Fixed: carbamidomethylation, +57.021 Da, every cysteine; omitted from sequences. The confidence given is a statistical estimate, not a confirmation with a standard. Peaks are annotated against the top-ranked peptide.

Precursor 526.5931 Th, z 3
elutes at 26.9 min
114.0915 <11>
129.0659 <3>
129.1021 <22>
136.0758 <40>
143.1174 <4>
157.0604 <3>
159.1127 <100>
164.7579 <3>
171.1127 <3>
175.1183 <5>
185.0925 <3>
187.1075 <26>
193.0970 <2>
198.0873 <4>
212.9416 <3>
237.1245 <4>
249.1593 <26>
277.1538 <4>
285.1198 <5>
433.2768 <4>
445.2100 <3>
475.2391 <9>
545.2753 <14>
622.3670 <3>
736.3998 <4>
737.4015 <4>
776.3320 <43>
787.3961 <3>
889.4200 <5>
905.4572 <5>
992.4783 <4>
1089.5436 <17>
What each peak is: y4 433.28 | y8 905.46 | y10 1089.54 | y10++ 545.28 | b2 187.11 | y1-H2O 129.10 | a2 159.11 | internal-AG 129.07 | internal-VA-CO 143.12 | internal-VA 171.11 | internal-SP 185.09
Call: SVAGSSPSDEIDKASK
Certainty: 0.90
Mods: none; Theoretical neutral mass: 1576.7580 Da; Mass error: -0.4 ppm; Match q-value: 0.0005; Neutral mass: 1576.757 Da

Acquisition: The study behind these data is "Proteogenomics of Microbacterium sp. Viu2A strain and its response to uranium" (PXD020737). Sample organism: Microbacterium sp. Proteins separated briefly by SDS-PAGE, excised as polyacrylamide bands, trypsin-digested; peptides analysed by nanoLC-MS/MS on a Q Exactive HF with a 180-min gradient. Recorded for this sample: strain: Viu2A. The digesting enzyme was trypsin. Analysis was carried out on Q Exactive HF.